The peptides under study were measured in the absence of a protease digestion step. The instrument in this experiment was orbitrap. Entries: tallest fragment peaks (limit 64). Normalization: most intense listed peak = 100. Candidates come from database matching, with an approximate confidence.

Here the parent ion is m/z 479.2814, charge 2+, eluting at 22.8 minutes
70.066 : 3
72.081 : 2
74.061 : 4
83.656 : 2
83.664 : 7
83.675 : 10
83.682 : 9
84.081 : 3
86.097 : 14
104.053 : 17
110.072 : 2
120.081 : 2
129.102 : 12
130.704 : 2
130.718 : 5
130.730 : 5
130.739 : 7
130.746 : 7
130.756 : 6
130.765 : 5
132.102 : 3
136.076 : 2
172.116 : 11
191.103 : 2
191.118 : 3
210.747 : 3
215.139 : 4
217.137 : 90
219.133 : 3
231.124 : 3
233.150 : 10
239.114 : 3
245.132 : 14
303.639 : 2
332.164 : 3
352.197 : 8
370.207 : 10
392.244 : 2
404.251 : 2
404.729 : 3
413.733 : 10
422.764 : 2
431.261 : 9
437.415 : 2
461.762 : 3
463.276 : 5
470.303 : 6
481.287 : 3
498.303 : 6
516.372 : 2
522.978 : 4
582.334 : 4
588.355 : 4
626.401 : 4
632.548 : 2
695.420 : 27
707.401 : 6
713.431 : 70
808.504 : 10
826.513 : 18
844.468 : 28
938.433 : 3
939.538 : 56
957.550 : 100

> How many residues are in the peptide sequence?
Residue count: 8.

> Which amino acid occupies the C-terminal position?
Leucine or isoleucine, symbol L/I.

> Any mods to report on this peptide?
None.

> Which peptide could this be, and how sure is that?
{"MISKKHTL": 0.99}

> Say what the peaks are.
y1 (132.102), y2 (233.150), y3 (370.207), y4 (498.303), y5 (626.401), y6 (713.431), y7 (826.513), b2 (245.132), b3 (332.164), b5 (588.355), b7(2+) (413.733), y2-H2O (215.139), y3-H2O (352.197), y6-H2O (695.420), y7-H2O (808.504), b6-H2O (707.401), b7-H2O(2+) (404.729), a2 (217.137), p (957.550), int(HT) (239.114), int(SKKH) (481.287), imm T (74.061), imm K-NH3 (84.081), imm L/I (86.097), imm M (104.053), imm H (110.072)